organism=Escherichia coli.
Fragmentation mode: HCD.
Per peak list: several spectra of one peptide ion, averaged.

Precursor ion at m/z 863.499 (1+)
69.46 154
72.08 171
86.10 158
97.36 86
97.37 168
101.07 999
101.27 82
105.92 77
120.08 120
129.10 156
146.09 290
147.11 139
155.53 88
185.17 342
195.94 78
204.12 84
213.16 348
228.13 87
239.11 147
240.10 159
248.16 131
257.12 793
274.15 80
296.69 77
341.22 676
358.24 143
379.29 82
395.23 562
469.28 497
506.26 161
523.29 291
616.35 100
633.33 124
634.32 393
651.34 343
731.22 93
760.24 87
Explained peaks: 147.11 y1, 248.16 y2, 395.23 y3, 523.29 y4, 651.34 y5, 213.16 b2, 341.22 b3, 469.28 b4, 616.35 b5, 129.10 y1-H2O, 506.26 y4-NH3, 633.33 y5-H2O, 634.32 y5-NH3, 185.17 a2, 228.13 int. VQ, 257.12 int. QQ, 72.08 immonium V, 86.10 immonium L/I, 101.07 immonium Q, 120.08 immonium F
Rank 1: LVQQFTK
Confidence: 0.99
Mods: none; Bond coverage: 5 of 6; Protein's organism: Escherichia coli; Residues the ladder does not order: L1-V2